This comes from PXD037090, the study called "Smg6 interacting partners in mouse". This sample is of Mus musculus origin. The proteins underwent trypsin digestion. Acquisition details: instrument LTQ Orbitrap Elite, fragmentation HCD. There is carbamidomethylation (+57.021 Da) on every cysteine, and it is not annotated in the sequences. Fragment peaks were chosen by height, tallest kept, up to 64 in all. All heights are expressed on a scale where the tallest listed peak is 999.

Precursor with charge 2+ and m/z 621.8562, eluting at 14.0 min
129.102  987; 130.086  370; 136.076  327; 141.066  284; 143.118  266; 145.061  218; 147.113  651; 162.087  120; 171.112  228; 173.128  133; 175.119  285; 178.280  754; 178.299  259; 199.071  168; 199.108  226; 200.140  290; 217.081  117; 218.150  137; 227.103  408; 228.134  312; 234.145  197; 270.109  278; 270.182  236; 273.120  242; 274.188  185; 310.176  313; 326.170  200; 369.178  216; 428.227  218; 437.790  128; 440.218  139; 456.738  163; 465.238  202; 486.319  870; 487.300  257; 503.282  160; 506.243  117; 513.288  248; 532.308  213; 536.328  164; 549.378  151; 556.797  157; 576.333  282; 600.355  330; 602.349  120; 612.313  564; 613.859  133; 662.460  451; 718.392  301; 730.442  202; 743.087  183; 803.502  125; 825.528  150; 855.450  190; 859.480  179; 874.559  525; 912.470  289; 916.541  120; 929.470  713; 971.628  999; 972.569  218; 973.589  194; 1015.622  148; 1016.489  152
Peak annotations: y1-H2O 129.102, y1-NH3 130.086, b1 141.066, y1 147.113, y2 234.145, b2 270.109, b3 369.178, b4 440.218, y10^2+ 487.300, y6 576.333, y8 803.502, y10 973.589
Peptide: [Carbamyl]-PEVAVKGATISK (0.85); alternatively something else (0.15)
PTMs: carbamylation on the N-terminus
Theoretical neutral mass: 1241.6980 Da
Mass error: -0.1 ppm
Bonds covered: 7 of 11
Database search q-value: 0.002
Observed mass: 1241.698 Da
Residues whose order the peaks leave open: V5-K6, G7-I10